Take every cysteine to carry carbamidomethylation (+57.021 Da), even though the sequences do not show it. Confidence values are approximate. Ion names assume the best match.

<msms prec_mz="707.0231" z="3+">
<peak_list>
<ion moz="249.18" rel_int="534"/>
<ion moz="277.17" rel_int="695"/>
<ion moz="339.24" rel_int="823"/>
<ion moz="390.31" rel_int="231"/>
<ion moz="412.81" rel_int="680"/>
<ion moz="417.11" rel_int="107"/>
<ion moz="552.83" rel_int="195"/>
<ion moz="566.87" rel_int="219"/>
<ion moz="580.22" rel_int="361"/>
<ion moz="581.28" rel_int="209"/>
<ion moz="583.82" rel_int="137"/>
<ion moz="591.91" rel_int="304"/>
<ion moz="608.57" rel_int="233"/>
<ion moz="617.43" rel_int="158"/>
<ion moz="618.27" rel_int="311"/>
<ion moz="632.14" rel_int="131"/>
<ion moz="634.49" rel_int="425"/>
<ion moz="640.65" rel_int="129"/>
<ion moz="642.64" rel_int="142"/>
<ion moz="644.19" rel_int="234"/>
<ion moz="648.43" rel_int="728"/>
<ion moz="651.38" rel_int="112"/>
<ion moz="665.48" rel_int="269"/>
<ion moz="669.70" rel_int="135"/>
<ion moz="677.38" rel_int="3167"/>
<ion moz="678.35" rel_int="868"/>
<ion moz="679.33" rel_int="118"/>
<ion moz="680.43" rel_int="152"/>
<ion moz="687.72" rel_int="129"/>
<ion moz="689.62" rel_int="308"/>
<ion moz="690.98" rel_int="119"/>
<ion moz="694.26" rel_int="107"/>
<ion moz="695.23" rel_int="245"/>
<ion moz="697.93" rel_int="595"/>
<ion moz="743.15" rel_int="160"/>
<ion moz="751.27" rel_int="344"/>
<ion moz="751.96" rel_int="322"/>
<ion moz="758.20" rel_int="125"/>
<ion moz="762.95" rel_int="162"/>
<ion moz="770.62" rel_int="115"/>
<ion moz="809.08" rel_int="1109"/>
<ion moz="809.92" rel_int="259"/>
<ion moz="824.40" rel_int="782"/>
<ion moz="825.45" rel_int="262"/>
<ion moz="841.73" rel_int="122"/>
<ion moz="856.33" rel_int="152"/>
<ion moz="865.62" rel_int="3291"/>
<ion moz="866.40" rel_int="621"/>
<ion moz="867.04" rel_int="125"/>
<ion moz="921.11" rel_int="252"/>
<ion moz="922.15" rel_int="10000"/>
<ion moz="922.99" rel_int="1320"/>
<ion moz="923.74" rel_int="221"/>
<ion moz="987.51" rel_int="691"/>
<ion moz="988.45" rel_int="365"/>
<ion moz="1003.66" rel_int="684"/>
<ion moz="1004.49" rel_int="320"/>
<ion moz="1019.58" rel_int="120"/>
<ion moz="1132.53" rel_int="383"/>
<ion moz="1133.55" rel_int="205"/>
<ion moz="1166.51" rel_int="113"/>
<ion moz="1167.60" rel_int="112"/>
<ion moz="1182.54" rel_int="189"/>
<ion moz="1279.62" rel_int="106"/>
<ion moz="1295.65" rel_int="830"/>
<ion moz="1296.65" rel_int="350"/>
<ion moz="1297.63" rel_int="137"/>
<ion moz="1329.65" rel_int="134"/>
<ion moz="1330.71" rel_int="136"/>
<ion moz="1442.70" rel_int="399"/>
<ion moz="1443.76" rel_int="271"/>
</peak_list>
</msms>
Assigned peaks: 249.18 (a2), 277.17 (b2), 339.24 (y5^2), 390.31 (b3), 412.81 (y6^2), 566.87 (b9^2), 580.22 (y4), 618.27 (b5), 648.43 (b10^2), 677.38 (y5), 678.35 (y5 iso1), 751.27 (y11^2), 809.08 (y12^2), 824.40 (y6), 825.45 (y6 iso1), 865.62 (y13^2), 922.15 (y14^2), 987.51 (y7), 988.45 (y7 iso1), 1003.66 (y15^2), 1132.53 (b9), 1133.55 (b9 iso1), 1295.65 (b10), 1296.65 (b10 iso1), 1442.70 (b11), 1443.76 (b11 iso1)
Possible peptides:
  LYILDYHDVYFPYLER (0.50)
  LYIIDYHDVYFPYLER (0.50)
These differ only by I and L, which have the same mass.
Observed mass: 2118.047 Da

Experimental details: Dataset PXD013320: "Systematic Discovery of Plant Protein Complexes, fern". The sample material stems from Ceratopteris richardii. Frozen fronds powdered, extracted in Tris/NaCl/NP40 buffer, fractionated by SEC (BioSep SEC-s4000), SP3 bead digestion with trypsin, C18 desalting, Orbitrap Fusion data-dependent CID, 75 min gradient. Sample conditions: run type: fraction series; material: frond extract; extract: native extract, size exclusion chromatography. The digest was prepared with trypsin. Spectra from Orbitrap Fusion. Fragment masses are of low resolution, good to about 0.5 m/z.